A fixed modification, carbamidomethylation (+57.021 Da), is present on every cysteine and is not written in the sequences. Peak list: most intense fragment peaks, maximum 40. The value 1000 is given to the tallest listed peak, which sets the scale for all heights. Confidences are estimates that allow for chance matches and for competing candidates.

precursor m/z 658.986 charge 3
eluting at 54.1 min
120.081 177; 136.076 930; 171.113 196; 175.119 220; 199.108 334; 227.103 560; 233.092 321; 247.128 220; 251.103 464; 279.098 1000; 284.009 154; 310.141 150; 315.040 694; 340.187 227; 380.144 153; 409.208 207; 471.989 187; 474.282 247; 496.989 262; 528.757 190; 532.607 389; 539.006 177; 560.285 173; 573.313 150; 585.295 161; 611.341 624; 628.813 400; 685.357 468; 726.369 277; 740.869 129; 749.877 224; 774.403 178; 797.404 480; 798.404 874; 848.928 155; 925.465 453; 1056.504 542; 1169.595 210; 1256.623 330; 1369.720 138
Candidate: YDTPELSLMQADHWLR (0.99)
PTMs: none; Molecular formula: C88H131N23O27S; Matched intensity: 76%; Protein: Thiamine-triphosphatase (THTPA, Q9BU02); Protein's organism: Homo sapiens; Measured neutral mass: 1973.936 Da; Stretches of unproven order: Y1-D2, W14-L15
Ions assigned: [(279.098, "b2"), (136.076, "Y immonium"), (798.404, "y13++"), (611.341, "y4"), (227.103, "int PE"), (1056.504, "y8"), (797.404, "y6"), (685.357, "y11++"), (251.103, "a2"), (925.465, "y7"), (628.813, "y10++"), (532.607, "y13+++"), (199.108, "int TP"), (1256.623, "y10"), (726.369, "y5"), (474.282, "y3"), (340.187, "int PEL"), (749.877, "y12++"), (175.119, "y1"), (1169.595, "y9"), (171.113, "int TP-CO"), (528.757, "y8++"), (585.295, "y9++"), (848.928, "y14++"), (380.144, "b3"), (740.869, "y12-H2O++")]

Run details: Sample source (organism): Homo sapiens. Ion dissociation was performed by HCD.